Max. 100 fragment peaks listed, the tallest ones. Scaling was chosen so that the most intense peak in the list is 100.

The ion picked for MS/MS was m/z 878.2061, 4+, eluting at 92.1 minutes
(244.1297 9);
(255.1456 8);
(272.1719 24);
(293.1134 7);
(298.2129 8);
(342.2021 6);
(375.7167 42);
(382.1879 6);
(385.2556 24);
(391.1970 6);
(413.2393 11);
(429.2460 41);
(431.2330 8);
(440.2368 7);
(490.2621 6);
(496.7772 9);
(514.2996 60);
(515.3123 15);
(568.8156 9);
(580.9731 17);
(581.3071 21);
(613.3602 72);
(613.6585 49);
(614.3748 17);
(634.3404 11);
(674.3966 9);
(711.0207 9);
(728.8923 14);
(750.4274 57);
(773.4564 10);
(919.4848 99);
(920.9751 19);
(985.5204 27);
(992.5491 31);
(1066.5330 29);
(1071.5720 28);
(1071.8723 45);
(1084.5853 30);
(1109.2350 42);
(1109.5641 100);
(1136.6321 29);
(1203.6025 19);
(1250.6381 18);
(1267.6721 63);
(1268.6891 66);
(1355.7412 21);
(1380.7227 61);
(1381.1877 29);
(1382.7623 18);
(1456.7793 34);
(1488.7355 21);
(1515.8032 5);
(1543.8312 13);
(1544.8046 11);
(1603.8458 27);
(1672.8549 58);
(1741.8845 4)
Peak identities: y2 +PR 272.17, y3 +L 385.26, y4 +E 514.30, y5 +V 613.36, y6 +H 750.43, y6++ 375.72, y7++ +E 440.24, y8 +L 992.55, y8++ 496.78, y11 +YSL 1355.74, y12 +T 1456.78, y12++ 728.89, y13 +F 1603.85, y14+++ +H 580.97, y15++ +P 919.48, y27+++ 1109.24, b3 +AIL 298.21, b4 +D 413.24, b10 1136.63, b10++ 568.82, b11 +M 1267.67, b11++ 634.34, b13 +IY 1543.83, b14 +E 1672.85, y2-NH3 255.15, y7-H2O++ 431.23, b11-NH3 1250.64, int. YE 293.11, int. ILD 342.20, int. PHF 382.19, y14+++ isotope 581.31, y27+++ isotope 1109.56
Best candidate: AILDIERPDLMIYEPHFTYSLLEHVELPR (almost certain)
Theoretical neutral mass: 3508.8065 Da
Mass error: -3.2 ppm
Matched intensity: 62%
Cleavages seen: 18 of 28
From protein: Dematin (Dmtn, Q9WV69)
Position in protein: 52-80
Taxon: Mus musculus
Observed mass: 3508.795 Da
Stretches of unproven order: A1-I2, I5-L10, I12-Y13, Y19-L21, P28-R29

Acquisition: The sample originates from Mus musculus. Sample conditions: material: nuclear extract; extract: GFP-trap immunoprecipitate. Protease used: trypsin. Note that the data were acquired on Q Exactive HF-X with HCD fragmentation.